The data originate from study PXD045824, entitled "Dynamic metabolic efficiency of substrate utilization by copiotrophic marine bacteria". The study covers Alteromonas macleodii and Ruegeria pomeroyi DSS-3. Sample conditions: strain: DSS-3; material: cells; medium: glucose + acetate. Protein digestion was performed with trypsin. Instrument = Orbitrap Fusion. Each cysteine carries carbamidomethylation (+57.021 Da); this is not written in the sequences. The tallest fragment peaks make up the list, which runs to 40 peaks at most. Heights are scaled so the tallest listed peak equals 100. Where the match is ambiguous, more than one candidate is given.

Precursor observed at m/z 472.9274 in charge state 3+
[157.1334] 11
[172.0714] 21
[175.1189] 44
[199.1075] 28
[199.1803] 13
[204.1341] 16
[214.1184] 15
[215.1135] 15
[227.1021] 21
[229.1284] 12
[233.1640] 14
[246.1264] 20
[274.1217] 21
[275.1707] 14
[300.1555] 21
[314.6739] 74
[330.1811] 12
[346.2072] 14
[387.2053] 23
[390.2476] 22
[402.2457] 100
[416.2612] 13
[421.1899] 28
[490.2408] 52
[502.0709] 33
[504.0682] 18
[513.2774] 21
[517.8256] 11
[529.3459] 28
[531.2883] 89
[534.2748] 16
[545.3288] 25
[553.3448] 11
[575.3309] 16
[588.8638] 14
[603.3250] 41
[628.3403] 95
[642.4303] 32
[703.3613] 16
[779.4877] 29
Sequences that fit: {"FLCLLAAPEGVAR": "99%"}
Chemical formula: C64H105N17O17S; Mass error: +0.6 ppm; Cleavages seen: 6 of 12; Precursor neutral mass: 1415.760 Da; Residues whose order the peaks leave open: F1-C3, L5-A7, G10-A12
Assignments:
y1 175.1189
int(PE-28) 199.1075
int(PE) 227.1021
y2-17 229.1284
a2 233.1640
int(LC-28) 246.1264
int(LC) 274.1217
y6(2+) 314.6739
int(LCL) 387.2053
y4 402.2457
b3 421.1899
y5-18 513.2774
y5 531.2883
b4 534.2748
y6 628.3403
Likely also present: GGGAAAAALHLIALGR (3+, m/z 473.61): b3 172.0714, y4 416.2612, y5 529.3459, y6 642.4303, y7 779.4877